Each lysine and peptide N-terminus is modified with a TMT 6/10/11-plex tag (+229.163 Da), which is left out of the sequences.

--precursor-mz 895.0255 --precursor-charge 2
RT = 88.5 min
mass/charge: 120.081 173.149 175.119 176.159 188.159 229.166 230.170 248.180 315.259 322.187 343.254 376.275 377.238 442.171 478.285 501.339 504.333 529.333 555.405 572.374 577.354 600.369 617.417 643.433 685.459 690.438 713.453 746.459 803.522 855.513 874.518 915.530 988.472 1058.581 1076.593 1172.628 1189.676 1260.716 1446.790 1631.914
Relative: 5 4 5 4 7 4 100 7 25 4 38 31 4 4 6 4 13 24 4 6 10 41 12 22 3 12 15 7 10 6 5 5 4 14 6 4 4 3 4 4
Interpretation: IWAIW(+15.99)QELQK
Probability: 0.90
Modified residues: oxidation on W5; Precursor mass error: +1.4 ppm; Intensity explained: 74%; Cleavages seen: 9 of 9; From protein: Hemocyanin type 1 (A0A7R6RYX0); Protein positions: 1903-1912; Order not shown by the fragments: none
Fragment ions: 376.275 -> y1 | 504.333 -> y2 | 617.417 -> y3 | 746.459 -> y4 | 874.518 -> y5 | 1076.593 -> y6 | 1189.676 -> y7 | 1260.716 -> y8 | 1446.790 -> y9 | 343.254 -> b1 | 529.333 -> b2 | 600.369 -> b3 | 713.453 -> b4 | 915.530 -> b5 | 1172.628 -> b7 | 1058.581 -> y6-H2O | 315.259 -> a1 | 501.339 -> a2 | 572.374 -> a3 | 685.459 -> a4 | 230.170 -> intact tag

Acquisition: Taxonomy: Haliotis discus hannai. The sample: run type: fraction series; material: cerebral ganglion; time of day: 00:00 (group D) and 12:00 (group L) mixed in TMT set. Digestion was done with trypsin. Fragmentation was carried out by HCD, with LTQ FT as the instrument.